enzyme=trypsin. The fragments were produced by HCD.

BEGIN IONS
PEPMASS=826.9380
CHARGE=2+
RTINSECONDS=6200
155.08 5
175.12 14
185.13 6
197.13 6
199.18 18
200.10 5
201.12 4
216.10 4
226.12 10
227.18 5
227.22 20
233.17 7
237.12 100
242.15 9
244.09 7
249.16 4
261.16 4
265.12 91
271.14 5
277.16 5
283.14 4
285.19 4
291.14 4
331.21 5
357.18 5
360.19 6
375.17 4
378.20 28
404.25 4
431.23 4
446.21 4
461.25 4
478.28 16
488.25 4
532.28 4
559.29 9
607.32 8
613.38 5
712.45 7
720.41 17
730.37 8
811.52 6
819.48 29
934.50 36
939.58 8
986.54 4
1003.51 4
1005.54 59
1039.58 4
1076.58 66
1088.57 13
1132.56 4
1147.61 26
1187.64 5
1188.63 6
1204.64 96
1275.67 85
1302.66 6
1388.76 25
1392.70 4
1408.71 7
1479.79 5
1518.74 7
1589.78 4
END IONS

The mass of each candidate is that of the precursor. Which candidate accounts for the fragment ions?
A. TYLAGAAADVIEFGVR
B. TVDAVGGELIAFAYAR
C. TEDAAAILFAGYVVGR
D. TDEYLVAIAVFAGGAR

Option A: TYLAGAAADVIEFGVR. b and y ion matches: 15 for A, 2 for B, 3 for C and 3 for D.

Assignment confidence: 99%
Ion assignments: y1 = 175.12 | y3 = 331.21 | y4 = 478.28 | y5 = 607.32 | y6 = 720.41 | y7 = 819.48 | y8 = 934.50 | y9 = 1005.54 | y10 = 1076.58 | y11 = 1147.61 | y12 = 1204.64 | y13 = 1275.67 | y14 = 1388.76 | b2 = 265.12 | b3 = 378.20 | y4-17 = 461.25 | b3-18 = 360.19 | b4-18 = 431.23 | b5-18 = 488.25 | b6-18 = 559.29 | a2 = 237.12 | LA internal = 185.13 | AGA internal = 200.10 | LAG internal = 242.15 | YL-28 internal = 249.16 | AGAA internal = 271.14 | YL internal = 277.16 | AADV internal = 357.18